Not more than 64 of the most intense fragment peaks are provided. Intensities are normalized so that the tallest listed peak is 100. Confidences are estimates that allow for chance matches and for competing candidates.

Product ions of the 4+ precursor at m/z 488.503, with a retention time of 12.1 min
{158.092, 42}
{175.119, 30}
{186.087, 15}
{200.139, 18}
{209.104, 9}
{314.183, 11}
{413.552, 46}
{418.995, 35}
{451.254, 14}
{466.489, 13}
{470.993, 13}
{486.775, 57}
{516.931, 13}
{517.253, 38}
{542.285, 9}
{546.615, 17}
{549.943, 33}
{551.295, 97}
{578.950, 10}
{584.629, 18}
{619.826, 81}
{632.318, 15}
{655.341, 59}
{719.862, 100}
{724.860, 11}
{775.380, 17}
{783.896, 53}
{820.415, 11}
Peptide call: AKNAQEAHEAIRPTAMGR (confident, 99%)
Modifications: none
Formula: C80H135N29O26S
Source protein: DNA topoisomerase 1 (topA, A0A0H3CA12)
Protein's organism: Caulobacter vibrioides
Observed mass: 1949.983 Da
Order not shown by the fragments: A1-K2, I11-R12, P13-G17
Identified fragments:
158.092: y1-NH3
175.119: y1
186.087: int. NA
200.139: b2
209.104: int. AH
314.183: b3
413.552: y11^3
451.254: y8^2
486.775: y9^2
517.253: y5-H2O
542.285: y10-H2O^2
546.615: y15^3
551.295: y10^2
584.629: y16^3
619.826: y11^2
632.318: y6
655.341: y12^2
719.862: y13^2
775.380: y14-NH3^2
783.896: y14^2

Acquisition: The sample under study is from Caulobacter vibrioides. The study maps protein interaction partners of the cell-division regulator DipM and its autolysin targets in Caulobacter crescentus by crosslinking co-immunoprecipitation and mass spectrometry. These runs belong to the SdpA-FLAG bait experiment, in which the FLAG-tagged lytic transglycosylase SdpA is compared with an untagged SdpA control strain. The sample: strain: NA1000 derivative; material: cells; extract: anti-FLAG co-immunoprecipitation after formaldehyde crosslinking. Cleavage enzyme: trypsin. Instrument: Q Exactive Plus; fragmentation: HCD.